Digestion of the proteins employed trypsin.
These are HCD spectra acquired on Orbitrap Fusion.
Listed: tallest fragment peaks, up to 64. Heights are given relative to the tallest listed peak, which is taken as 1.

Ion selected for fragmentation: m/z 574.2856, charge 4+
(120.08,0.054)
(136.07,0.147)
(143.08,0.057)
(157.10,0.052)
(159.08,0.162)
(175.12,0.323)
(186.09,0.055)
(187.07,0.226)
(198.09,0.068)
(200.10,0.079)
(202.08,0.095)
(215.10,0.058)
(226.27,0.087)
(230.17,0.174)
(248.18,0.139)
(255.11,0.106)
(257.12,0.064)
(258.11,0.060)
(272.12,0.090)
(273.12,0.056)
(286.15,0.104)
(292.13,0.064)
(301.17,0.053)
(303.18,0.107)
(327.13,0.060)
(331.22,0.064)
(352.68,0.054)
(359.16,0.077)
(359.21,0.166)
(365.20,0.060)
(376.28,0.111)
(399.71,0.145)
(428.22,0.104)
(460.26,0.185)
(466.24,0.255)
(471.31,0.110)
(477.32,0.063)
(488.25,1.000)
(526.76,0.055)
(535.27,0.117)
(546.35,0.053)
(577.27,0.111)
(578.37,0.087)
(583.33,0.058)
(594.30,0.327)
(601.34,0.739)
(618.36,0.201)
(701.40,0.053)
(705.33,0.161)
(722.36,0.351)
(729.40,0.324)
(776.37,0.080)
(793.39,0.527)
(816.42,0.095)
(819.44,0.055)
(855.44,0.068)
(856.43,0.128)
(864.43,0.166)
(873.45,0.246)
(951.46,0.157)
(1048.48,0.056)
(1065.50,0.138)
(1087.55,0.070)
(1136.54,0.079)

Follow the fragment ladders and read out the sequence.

The precursor, m/z 574.2856 with charge state 4+, has neutral mass 2293.113 Da.

From the C-terminus, the y series, with water plus one proton (19.018) as its origin:
y1 175.12: +156.10 = R
y2 303.18: +128.06 = Q
y3 466.24: +163.06 = Y
y4 594.30: +128.06 = Q
y5 722.36: +128.06 = Q
y6 793.39: +71.03 = A
y7 864.43: +71.04 = A
y8 951.46: +87.03 = S
y9 1065.50: +114.04 = N
y10 1136.54: +71.04 = A
Remainder from the last y ion to MH+: 1157.58 = an open gap

Reading from the N-terminal end, the b series starts at a proton (1.007):
b1 359.21: +358.20 = E with the terminal +229.16
b2 488.25: +129.04 = E
b3 601.34: +113.09 = L/I
b4 729.40: +128.06 = Q
b5 816.42: +87.02 = S
b6 873.45: +57.03 = G
b8 1087.55: +214.10 = possibly D + V (order not shown)

Between the cleavages of b 1087.55 and y 1136.54, by the precursor mass: 71.04 = A

So far the sequence reads [TMT6plex]-EELQSG(214.10 Da)AANSAAQQYQR, with masses in place of the unread parts. L stands for leucine or isoleucine, which have the same mass.

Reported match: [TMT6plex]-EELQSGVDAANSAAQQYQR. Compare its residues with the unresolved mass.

214.10 Da is VD, whose residues add up to 214.095.
Its calculated mass is 2293.114 Da, and the precursor gives 2293.113.

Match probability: 0.99
Annotation:
* 136.07 = imm Y
* 143.08 = internal AA
* 157.10 = internal GV
* 159.08 = internal SA
* 175.12 = y1
* 186.09 = internal AN
* 187.07 = internal DA
* 200.10 = internal AQ
* 202.08 = internal NS
* 215.10 = internal VD
* 230.17 = tag ion
* 255.11 = internal QSG-H2O
* 257.12 = internal QQ
* 258.11 = internal DAA
* 272.12 = internal GVD
* 273.12 = internal QSG
* 286.15 = y2-NH3
* 292.13 = internal QY
* 303.18 = y2
* 331.22 = a1
* 359.16 = internal SGVD
* 359.21 = b1
* 460.26 = a2
* 466.24 = y3
* 488.25 = b2
* 577.27 = y4-NH3
* 583.33 = b3-H2O
* 594.30 = y4
* 601.34 = b3
* 701.40 = a4
* 705.33 = y5-NH3
* 722.36 = y5
* 729.40 = b4
* 776.37 = y6-NH3
* 793.39 = y6
* 816.42 = b5
* 855.44 = b6-H2O
* 856.43 = b6-NH3
* 864.43 = y7
* 873.45 = b6
* 951.46 = y8
* 1048.48 = y9-NH3
* 1065.50 = y9
* 1087.55 = b8
* 1136.54 = y10